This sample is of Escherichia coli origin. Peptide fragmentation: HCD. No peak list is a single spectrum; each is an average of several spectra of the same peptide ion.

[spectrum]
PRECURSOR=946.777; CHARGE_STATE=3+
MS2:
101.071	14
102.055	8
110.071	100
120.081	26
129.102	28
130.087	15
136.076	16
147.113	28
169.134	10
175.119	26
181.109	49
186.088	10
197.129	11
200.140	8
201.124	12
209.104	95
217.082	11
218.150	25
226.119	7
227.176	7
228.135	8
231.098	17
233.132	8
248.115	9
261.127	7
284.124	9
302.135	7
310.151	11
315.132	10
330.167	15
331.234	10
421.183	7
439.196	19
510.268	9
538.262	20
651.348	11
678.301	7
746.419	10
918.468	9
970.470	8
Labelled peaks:
y1 +K: 147.113
y2 +A: 218.150
y3 +L: 331.234
b2 +HA: 209.104
b3 +T: 310.151
b4 +E: 439.196
b5 +V: 538.262
b6 +L: 651.348
b9 +GFD: 970.470
y1-H2O: 129.102
y1-NH3: 130.087
y2-H2O: 200.140
y2-NH3: 201.124
b4-H2O: 421.183
a2: 181.109
a5: 510.268
internal TE: 231.098
internal ATE-H2O: 284.124
internal ATE: 302.135
internal TEV: 330.167
imm. Q: 101.071
imm. E: 102.055
imm. H: 110.071
imm. F: 120.081
Peptide: HATEVLGFDVC(cam)LDHHADDFAEQLAK (90%)
Elemental formula: C124H184N34O41S
Explained intensity: 77%
Bonds covered: 9 of 24
Protein match: NADPH-dependent curcumin reductase (curA, P76113)
Position in protein: 189-213
Taxon: Escherichia coli
Order not fixed by the main ion series: H1-A2, G7-D9, V10-Q22